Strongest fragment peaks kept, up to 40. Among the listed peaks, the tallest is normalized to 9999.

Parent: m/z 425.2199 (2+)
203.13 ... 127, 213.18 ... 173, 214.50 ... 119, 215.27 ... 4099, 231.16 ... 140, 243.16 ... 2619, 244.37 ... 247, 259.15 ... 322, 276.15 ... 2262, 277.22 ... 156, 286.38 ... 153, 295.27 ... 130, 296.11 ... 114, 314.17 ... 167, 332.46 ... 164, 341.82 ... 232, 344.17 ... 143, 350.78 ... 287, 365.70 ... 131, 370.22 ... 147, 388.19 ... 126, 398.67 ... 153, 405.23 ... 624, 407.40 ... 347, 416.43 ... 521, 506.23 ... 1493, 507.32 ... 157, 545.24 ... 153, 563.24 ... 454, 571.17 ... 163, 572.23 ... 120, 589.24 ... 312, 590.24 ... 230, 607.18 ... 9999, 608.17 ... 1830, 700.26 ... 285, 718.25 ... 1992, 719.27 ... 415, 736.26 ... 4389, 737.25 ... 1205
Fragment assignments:
ion	m/z
a2+	215.27
b2+	243.16
y2-NH3+	259.15
y2+	276.15
y3+	405.23
prec-H2O++	416.43
y4+	506.23
y4+ iso1	507.32
y5-H2O+	589.24
y5+	607.18
y5+ iso1	608.17
y6-H2O+	718.25
y6+	736.26
y6+ iso1	737.25
Assignment: IETTETR, probability 0.99
PTMs: none; Chemical formula: C34H60N10O15; Calculated mass: 848.4240 Da; Precursor mass error: +1.5 ppm; Explained intensity: 86%; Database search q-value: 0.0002; Residues whose order the peaks leave open: T6-R7

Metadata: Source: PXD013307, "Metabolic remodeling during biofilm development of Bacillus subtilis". This sample is of Bacillus subtilis subsp. subtilis NCIB 3610 = ATCC 6051 = DSM 10 origin. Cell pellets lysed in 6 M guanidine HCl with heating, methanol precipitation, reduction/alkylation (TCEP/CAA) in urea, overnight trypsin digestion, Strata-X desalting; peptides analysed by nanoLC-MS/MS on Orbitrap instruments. The sample: strain: NCIB 3610; material: pellicle biofilm cells; time: 32 h. The digesting enzyme was trypsin. Note that fragmentation was by HCD. MS2 resolution: low (0.5 m/z tolerance).